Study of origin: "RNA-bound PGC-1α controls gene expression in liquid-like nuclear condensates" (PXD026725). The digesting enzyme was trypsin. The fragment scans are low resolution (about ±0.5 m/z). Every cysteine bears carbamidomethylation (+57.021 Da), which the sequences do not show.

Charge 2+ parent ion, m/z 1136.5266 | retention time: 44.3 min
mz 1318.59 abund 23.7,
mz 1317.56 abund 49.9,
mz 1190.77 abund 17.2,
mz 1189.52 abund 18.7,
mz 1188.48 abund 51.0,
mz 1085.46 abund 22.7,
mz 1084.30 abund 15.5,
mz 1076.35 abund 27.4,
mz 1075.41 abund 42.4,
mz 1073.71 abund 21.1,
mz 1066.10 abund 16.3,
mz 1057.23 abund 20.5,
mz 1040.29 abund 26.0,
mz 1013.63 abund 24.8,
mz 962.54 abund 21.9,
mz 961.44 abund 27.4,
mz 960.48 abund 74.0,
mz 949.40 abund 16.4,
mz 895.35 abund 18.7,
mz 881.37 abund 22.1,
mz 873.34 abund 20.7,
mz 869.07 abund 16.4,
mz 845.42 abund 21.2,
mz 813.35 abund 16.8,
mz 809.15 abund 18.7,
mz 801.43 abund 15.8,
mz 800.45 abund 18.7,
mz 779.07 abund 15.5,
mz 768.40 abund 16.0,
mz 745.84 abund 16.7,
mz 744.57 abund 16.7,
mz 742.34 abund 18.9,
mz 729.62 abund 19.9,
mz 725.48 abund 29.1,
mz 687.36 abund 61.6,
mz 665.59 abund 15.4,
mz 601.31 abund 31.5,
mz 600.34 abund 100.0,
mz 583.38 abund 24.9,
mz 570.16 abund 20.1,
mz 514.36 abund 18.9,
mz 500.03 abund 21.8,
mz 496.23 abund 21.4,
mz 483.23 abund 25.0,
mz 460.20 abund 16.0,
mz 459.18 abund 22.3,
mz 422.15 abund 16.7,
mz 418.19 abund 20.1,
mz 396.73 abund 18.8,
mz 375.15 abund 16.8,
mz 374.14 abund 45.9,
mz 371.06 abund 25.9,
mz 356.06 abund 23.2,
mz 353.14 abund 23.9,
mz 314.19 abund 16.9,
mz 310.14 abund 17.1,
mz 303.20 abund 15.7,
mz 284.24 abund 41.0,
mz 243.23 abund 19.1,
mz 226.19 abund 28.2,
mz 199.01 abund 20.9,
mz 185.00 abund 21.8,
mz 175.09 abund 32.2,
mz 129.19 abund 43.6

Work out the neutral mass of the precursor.
The calculation (m/z − 1.00728) × 2 returns 2271.039 Da.

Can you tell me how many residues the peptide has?
20 residues.

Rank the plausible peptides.
(ac)-TSPEGAQNKEIDCLSPEAQR
Estimated confidence: 99%

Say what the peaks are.
175.09 = y1, 303.20 = y2, 310.14 = b3-H2O, 374.14 = y3, 375.15 = y3 iso1, 496.23 = b5-H2O, 600.34 = y5, 601.31 = y5 iso1, 687.36 = y6, 800.45 = y7, 960.48 = y8, 961.44 = y8 iso1, 1075.41 = y9, 1076.35 = y9 iso1, 1188.48 = y10, 1189.52 = y10 iso1, 1317.56 = y11, 1318.59 = y11 iso1

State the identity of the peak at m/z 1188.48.
The peak at m/z 1188.48 is assigned to y10, which represents the last 10 residues (IDCLSPEAQR), charge 1+.

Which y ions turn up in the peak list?
y1, y2, y3, y5, y6, y7, y8, y9, y10 and y11.